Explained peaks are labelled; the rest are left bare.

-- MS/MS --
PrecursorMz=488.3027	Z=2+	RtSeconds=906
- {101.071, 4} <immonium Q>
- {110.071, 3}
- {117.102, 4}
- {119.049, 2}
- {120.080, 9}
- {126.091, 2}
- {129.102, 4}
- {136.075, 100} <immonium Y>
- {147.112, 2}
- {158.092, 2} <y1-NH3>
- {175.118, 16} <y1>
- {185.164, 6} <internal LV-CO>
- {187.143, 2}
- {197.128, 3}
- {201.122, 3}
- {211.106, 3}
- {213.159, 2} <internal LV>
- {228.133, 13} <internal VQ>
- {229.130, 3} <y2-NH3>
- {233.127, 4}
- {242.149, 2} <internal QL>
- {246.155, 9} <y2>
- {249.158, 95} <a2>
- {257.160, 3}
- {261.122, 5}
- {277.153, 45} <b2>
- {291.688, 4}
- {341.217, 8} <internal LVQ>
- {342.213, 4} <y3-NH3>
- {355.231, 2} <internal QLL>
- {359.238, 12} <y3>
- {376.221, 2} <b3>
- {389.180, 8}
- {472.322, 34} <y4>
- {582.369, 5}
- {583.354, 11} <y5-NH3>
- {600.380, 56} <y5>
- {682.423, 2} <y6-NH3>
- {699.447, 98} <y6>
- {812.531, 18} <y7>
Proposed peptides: {"YLVQLLAR": "high"}
PTMs: none
Monoisotopic mass: 974.5913 Da
Explained intensity: 89%
Protein match: NADH dehydrogenase [ubiquinone] 1 alpha subcomplex subunit 9, mitochondrial (ndufa9, Q559Z0)
Position in protein: 54-61
Taxon: Dictyostelium discoideum
Measured neutral mass: 974.591 Da
Stretches of unproven order: none

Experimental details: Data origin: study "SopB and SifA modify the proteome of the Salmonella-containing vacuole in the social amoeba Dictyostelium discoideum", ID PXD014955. The study covers Dictyostelium discoideum and Salmonella enterica subsp. enterica serovar Typhimurium str. 14028S. Sample details: fraction: gel slice 7. The protease here was trypsin. Fragmentation was carried out by HCD, with Q Exactive as the instrument.